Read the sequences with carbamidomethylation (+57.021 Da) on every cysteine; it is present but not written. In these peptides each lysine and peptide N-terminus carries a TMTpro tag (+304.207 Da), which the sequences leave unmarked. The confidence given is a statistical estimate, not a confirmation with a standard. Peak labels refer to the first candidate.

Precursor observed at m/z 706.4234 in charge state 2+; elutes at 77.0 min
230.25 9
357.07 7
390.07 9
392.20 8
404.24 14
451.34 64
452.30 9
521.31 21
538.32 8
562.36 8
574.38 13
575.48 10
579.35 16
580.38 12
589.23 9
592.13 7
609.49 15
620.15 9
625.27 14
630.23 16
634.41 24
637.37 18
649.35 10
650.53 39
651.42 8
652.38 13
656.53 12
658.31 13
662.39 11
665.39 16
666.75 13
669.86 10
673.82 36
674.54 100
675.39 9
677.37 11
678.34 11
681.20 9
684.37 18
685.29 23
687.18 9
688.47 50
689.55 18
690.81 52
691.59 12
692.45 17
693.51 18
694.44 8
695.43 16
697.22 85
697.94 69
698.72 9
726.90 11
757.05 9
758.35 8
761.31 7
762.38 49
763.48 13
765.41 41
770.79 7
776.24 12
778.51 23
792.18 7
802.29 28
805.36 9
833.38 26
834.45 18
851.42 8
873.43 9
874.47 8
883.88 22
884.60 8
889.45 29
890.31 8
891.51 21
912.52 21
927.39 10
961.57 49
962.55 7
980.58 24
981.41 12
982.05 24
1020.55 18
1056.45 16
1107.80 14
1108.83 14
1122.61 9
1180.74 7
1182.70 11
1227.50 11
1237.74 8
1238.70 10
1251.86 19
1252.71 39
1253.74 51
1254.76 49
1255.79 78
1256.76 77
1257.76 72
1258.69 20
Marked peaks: {"451.34": "y1 +K", "579.35": "y2 +Q", "650.53": "y3 +A", "778.51": "y4 +Q", "891.51": "y5 +L", "1020.55": "y6 +E", "392.20": "b1 +S", "521.31": "b2 +E", "634.41": "b3 +L", "762.38": "b4 +Q", "961.57": "b6 +AQ", "562.36": "y2-NH3", "697.22": "precursor-H2O^2", "452.30": "y1 isotope", "651.42": "y3 isotope", "763.48": "b4 isotope", "962.55": "b6 isotope"}
Candidates:
* SELQAQK	0.99
Modified residues: only the fixed ones
Calculated mass: 1410.8328 Da
Mass error: -0.4 ppm
Bond coverage: 6 of 6
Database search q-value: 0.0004
From protein: Centrosomal protein of 290 kDa (CEP290, O15078)
Organism: Homo sapiens
Measured neutral mass: 1410.832 Da
Residues the ladder does not order: none

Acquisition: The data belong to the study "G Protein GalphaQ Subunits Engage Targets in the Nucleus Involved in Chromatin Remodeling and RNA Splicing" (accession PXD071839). Organism: Homo sapiens. Conditions of this sample: strain: HEK293A; material: cells; extract: streptavidin pulldown of biotinylated proteins; multiplexed conditions: Galphaq(Q209L)-TurboID, Galphaq(wild type)-TurboID, TurboID-CaaX control. The protease here was trypsin. These are CID spectra acquired on Orbitrap Fusion. Expect fragment mass errors of up to 0.5 m/z.